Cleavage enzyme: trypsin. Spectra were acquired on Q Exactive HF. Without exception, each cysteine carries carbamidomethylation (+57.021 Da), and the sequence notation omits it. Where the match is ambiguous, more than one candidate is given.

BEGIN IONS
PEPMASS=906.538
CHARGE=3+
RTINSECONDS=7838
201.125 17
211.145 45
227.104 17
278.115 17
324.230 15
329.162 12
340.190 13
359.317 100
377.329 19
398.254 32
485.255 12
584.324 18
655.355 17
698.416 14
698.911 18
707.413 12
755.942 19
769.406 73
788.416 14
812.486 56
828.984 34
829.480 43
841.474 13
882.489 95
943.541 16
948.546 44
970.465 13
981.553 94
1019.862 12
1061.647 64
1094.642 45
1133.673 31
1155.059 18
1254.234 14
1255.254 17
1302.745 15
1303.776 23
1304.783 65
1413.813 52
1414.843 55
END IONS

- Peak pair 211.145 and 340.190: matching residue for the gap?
  Gap: 129.045 | Match: glutamate (E) | Residue mass: 129.043

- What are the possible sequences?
  IPEILERPLPPSAPLLVLNAVYFR
Chance of being right: 99%

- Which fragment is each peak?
  211.145: b2
227.104: int(PE)
324.230: int(PLL)
340.190: b3
485.255: y3
584.324: y4
655.355: y5
698.416: b13-H2O^2
707.413: b13^2
755.942: b14^2
769.406: y6
812.486: b15^2
828.984: y15^2
829.480: y15^2 isotope
882.489: y7
981.553: y8
1061.647: b9
1094.642: y9
1254.234: y22^2
1304.783: y11
1413.813: b13

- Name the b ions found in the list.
  b2, b3, b9, b13, b14 and b15.